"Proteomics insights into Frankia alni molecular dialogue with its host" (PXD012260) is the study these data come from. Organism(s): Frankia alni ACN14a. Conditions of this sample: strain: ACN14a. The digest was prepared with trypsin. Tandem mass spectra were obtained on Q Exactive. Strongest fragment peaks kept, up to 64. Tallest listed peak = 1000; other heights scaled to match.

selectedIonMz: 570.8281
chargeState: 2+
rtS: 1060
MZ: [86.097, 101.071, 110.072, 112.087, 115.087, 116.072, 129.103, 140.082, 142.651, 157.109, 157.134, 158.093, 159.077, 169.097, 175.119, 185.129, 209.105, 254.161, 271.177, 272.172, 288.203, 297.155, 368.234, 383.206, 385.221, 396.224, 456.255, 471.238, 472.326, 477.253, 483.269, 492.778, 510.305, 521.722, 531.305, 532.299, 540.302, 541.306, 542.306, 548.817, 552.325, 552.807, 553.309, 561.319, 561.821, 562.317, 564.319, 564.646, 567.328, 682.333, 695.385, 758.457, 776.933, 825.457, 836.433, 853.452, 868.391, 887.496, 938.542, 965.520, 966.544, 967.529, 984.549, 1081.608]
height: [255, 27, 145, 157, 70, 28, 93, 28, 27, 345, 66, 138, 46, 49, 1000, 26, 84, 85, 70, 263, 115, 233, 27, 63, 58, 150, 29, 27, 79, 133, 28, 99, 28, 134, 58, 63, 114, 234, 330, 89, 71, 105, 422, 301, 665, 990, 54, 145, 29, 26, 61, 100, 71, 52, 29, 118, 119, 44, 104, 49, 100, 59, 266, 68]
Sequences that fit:
  RPEAIQGTIR 99%
Modifications: none | Chemical formula: C48H85N17O15 | Matched intensity: 56% | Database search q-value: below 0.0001 | Organism: Frankia alni | Observed mass: 1139.642 Da
Peak identities:
175.119,y1
288.203,y2
758.457,y7
887.496,y8
984.549,y9
492.778,y9^2
254.161,b2
383.206,b3
567.328,b5
695.385,b6
853.452,b8
966.544,b9
157.109,y1-18
158.093,y1-17
271.177,y2-17
967.529,y9-17
836.433,b8-17
825.457,a8
938.542,a9
561.821,parent-18^2
562.317,parent-17^2
157.134,int AI-28
159.077,int GT
185.129,int AI
86.097,imm L/I
101.071,imm Q
112.087,imm R-17